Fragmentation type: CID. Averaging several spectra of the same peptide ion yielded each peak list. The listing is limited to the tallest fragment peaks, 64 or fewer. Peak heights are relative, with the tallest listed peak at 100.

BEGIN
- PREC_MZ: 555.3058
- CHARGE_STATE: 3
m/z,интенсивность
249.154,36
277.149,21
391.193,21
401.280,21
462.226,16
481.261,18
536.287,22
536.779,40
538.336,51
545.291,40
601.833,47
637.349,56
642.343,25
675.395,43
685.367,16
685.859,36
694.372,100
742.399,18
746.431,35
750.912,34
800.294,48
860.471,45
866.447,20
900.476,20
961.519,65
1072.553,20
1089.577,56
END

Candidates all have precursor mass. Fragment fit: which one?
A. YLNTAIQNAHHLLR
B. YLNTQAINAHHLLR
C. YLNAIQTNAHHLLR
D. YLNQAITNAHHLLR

Choice C, YLNAIQTNAHHLLR. A count of matched b and y ions gives 10 for A, 10 for B, 16 for C and 12 for D.

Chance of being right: 99%
Labelled peaks: {"249.15": "a2", "277.15": "b2", "391.19": "b3", "401.28": "y3", "462.23": "b4", "481.26": "y8^2", "536.29": "y9-H2O^2", "536.78": "y9-NH3^2", "538.34": "y4", "545.29": "y9^2", "601.83": "y10^2", "637.35": "y11^2", "675.40": "y5", "685.86": "y12-NH3^2", "694.37": "y12^2", "742.40": "y13-NH3^2", "746.43": "y6", "750.91": "y13^2", "860.47": "y7", "961.52": "y8", "1072.55": "y9-NH3", "1089.58": "y9"}